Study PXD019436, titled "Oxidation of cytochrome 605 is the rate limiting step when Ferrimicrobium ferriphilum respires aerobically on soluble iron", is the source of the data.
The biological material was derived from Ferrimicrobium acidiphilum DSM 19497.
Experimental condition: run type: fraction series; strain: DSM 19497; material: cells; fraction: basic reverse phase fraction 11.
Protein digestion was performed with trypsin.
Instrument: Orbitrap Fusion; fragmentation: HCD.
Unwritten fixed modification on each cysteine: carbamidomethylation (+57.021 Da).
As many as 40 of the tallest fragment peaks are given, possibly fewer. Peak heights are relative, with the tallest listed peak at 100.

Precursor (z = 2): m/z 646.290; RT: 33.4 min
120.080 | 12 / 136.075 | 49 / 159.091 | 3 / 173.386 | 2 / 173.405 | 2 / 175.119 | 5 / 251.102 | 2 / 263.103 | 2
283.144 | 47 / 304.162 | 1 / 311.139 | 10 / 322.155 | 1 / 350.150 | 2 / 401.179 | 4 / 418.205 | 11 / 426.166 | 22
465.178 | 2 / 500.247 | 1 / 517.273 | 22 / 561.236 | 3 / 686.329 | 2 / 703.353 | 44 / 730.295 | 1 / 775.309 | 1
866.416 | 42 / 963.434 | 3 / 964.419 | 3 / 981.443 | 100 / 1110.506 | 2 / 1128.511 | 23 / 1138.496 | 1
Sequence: YFDYWVNER [99%]
PTMs: none
Chemical formula: C62H78N14O17
Calculated mass: 1290.5669 Da
Intensity explained: 97%
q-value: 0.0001
Organism: Ferrimicrobium acidiphilum
Measured neutral mass: 1290.565 Da
Ions assigned: 120.080: imm(F), 136.075: imm(Y), 159.091: imm(W), 175.119: y1+, 263.103: FD internal, 283.144: a2+, 304.162: y2+, 311.139: b2+, 322.155: YW-CO internal, 350.150: YW internal, 401.179: y3-NH3+, 418.205: y3+, 426.166: b3+, 465.178: DYW internal, 500.247: y4-NH3+, 517.273: y4+, 686.329: y5-NH3+, 703.353: y5+, 775.309: b5+, 866.416: y6+, 963.434: y7-H2O+, 964.419: y7-NH3+, 981.443: y7+, 1110.506: y8-H2O+, 1128.511: y8+